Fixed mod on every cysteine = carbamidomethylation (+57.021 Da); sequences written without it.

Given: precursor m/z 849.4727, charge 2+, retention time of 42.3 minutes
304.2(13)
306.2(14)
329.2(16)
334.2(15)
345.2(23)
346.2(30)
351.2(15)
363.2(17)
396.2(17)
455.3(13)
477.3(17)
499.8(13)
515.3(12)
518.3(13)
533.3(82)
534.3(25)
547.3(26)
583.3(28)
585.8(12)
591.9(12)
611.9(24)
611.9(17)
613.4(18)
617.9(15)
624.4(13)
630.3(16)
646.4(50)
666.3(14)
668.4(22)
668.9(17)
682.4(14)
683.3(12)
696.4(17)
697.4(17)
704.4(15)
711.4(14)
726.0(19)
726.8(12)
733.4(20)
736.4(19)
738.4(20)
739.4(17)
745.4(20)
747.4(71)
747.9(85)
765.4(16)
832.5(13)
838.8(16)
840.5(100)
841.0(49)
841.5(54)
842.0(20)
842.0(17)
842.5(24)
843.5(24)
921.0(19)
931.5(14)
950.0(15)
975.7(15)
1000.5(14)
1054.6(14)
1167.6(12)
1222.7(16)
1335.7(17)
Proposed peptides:
1. LLNNGAKMPILGLGTW, probability 0.99
Modified residues: none
Calculated mass: 1696.9334 Da
Precursor error: -1.5 ppm
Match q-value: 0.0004
Species: Homo sapiens
Residues the ladder does not order: G5-A6, M8-I10
Peak assignments:
304.2(13) (?)
306.2(14) (y2)
329.2(16) (?)
334.2(15) (?)
345.2(23) (y3-H2O)
346.2(30) (?)
351.2(15) (?)
363.2(17) (y3)
396.2(17) (?)
455.3(13) (b4)
477.3(17) (?)
499.8(13) (?)
515.3(12) (y5-H2O)
518.3(13) (?)
533.3(82) (y5)
534.3(25) (y5 isotope)
547.3(26) (?)
583.3(28) (b6)
585.8(12) (?)
591.9(12) (?)
611.9(24) (?)
611.9(17) (?)
613.4(18) (?)
617.9(15) (?)
624.4(13) (?)
630.3(16) (?)
646.4(50) (y6)
666.3(14) (?)
668.4(22) (?)
668.9(17) (?)
682.4(14) (?)
683.3(12) (?)
696.4(17) (?)
697.4(17) (?)
704.4(15) (?)
711.4(14) (b7)
726.0(19) (?)
726.8(12) (?)
733.4(20) (?)
736.4(19) (y14++)
738.4(20) (?)
739.4(17) (?)
745.4(20) (?)
747.4(71) (b15++)
747.9(85) (?)
765.4(16) (?)
832.5(13) (?)
838.8(16) (?)
840.5(100) (prec-H2O++)
841.0(49) (?)
841.5(54) (?)
842.0(20) (?)
842.0(17) (?)
842.5(24) (?)
843.5(24) (?)
921.0(19) (?)
931.5(14) (?)
950.0(15) (?)
975.7(15) (?)
1000.5(14) (?)
1054.6(14) (?)
1167.6(12) (?)
1222.7(16) (b12)
1335.7(17) (b13)

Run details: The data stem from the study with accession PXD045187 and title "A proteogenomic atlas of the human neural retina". The sample derives from Homo sapiens. Sample details: material: neural retina; clinical group: healthy (no visual impairment). Protease: chymotrypsin. Acquisition was done on timsTOF Pro 2. Expect fragment mass errors of up to 0.5 m/z.